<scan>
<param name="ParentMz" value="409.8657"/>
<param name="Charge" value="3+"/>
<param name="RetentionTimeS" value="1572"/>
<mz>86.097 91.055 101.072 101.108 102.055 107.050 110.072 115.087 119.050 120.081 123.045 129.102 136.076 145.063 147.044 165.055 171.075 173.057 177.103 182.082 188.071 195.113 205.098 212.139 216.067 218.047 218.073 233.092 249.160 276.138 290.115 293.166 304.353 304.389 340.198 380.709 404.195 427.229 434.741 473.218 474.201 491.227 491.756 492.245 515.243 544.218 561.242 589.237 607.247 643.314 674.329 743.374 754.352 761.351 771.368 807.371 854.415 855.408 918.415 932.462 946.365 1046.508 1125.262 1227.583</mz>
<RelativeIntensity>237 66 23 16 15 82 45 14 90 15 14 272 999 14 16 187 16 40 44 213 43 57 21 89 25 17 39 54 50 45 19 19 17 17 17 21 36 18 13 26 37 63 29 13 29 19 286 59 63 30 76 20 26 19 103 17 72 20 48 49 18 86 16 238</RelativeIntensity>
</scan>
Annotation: 182.082 = y1+; 276.138 = b2+; 404.195 = b3+; 491.227 = b4+; 380.709 = b6++; 932.462 = b8+; 1046.508 = b9+; 607.247 = y5-NH3+; 807.371 = y7-NH3+; 212.139 = b2-CH4SO+; 340.198 = b3-CH4SO+; 427.229 = b4-CH4SO+; 473.218 = b4-H2O+; 474.201 = b4-NH3+; 515.243 = b9-NH3++; 101.108 = a1+; 1227.583 = precursor+; 173.057 = int. DG; 86.097 = L/I immonium; 101.072 = Q immonium; 136.076 = Y immonium
Peptide candidates:
  KM[Oxidation]QSLRDGNY - 0.99
Molecular formula: C50H82N16O18S; Matched intensity: 53%; Bonds covered: 6 of 9; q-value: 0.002; Source protein: MAPK/MAK/MRK overlapping kinase (MOK, Q9UQ07); Organism: Homo sapiens; Measured neutral mass: 1226.575 Da; Order not shown by the fragments: K1-M2, L5-R6, D7-G8

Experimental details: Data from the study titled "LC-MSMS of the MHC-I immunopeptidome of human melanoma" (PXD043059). The sample analysed here came from Homo sapiens. Tissue or cell lysis in CHAPS buffer, MHC I immunoprecipitation with W6/32 antibody beads, acid elution, C18 stage-tip peptide isolation; nanoLC-MS/MS on Orbitrap (Q Exactive HF / HF-X), positive mode, data-dependent acquisition. Experimental condition: extract: MHC class I immunoprecipitated peptides. The peptides were not produced by a protease digestion step.